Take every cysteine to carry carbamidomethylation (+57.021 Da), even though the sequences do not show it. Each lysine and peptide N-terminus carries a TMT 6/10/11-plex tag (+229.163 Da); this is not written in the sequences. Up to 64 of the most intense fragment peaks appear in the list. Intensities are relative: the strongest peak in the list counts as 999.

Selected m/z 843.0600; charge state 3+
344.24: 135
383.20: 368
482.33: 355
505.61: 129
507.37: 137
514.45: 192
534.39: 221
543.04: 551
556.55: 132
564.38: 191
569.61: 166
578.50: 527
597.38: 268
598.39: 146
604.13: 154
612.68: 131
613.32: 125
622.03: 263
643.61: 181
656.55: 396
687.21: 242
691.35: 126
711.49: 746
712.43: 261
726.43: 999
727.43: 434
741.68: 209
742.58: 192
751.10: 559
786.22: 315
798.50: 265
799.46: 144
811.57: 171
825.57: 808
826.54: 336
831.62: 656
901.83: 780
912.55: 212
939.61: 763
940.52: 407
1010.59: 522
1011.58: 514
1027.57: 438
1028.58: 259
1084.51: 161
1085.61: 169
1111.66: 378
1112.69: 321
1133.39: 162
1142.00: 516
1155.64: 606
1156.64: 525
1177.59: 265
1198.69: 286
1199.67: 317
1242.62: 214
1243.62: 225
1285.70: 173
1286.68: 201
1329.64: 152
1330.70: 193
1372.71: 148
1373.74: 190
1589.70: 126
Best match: NYGFSNDGASSSTANVEDVHAR
How sure: very strong
Competing matches: none close
PTMs: only the fixed ones
Precursor error: +0.3 ppm
Matched intensity: 74%
Bonds covered: 20 of 21
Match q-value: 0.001
Protein match: 17S U2 SnRNP complex component HTATSF1 (HTATSF1, O43719)
Neutral mass: 2526.158 Da
Cleavage: one end was not made by the enzyme
Order not shown by the fragments: A21-R22
Ion assignments:
344.24: 135 [b1]
383.20: 368 [y3]
482.33: 355 [y4]
505.61: 129 [n/a]
507.37: 137 [b2]
514.45: 192 [b7++]
534.39: 221 [n/a]
543.04: 551 [b8++]
556.55: 132 [y10++]
564.38: 191 [b3]
569.61: 166 [n/a]
578.50: 527 [n/a]
597.38: 268 [y5]
598.39: 146 [n/a]
604.13: 154 [n/a]
612.68: 131 [n/a]
613.32: 125 [n/a]
622.03: 263 [b10++]
643.61: 181 [y12++]
656.55: 396 [b11-H2O++]
687.21: 242 [y13++]
691.35: 126 [n/a]
711.49: 746 [b4]
712.43: 261 [b4 isotope]
726.43: 999 [y6]
727.43: 434 [y6 isotope]
741.68: 209 [n/a]
742.58: 192 [n/a]
751.10: 559 [y15++]
786.22: 315 [b14-H2O++]
798.50: 265 [b5]
799.46: 144 [b5 isotope]
811.57: 171 [n/a]
825.57: 808 [y7]
826.54: 336 [y7 isotope]
831.62: 656 [n/a]
901.83: 780 [b16++]
912.55: 212 [b6]
939.61: 763 [y8]
940.52: 407 [y8 isotope]
1010.59: 522 [y9]
1011.58: 514 [n/a]
1027.57: 438 [b7]
1028.58: 259 [b7 isotope]
1084.51: 161 [b8]
1085.61: 169 [n/a]
1111.66: 378 [y10]
1112.69: 321 [y10 isotope]
1133.39: 162 [n/a]
1142.00: 516 [b20++]
1155.64: 606 [b9]
1156.64: 525 [b9 isotope]
1177.59: 265 [n/a]
1198.69: 286 [y11]
1199.67: 317 [n/a]
1242.62: 214 [b10]
1243.62: 225 [n/a]
1285.70: 173 [y12]
1286.68: 201 [n/a]
1329.64: 152 [b11]
1330.70: 193 [n/a]
1372.71: 148 [y13]
1373.74: 190 [n/a]
1589.70: 126 [n/a]

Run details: The origin of the sample is Homo sapiens. Experimental condition: run type: fraction series; strain: Jurkat; material: cells; health: T-cell acute lymphoblastic leukemia cell line; time: 4 hours; tmt channels: vehicle (DMSO) x3, ALV1 1 µM, ALV2 1 µM; fraction: 12. The sample was digested using trypsin. Fragmentation: CID; instrument: Orbitrap Fusion Lumos. MS2 resolution: low (0.5 m/z tolerance).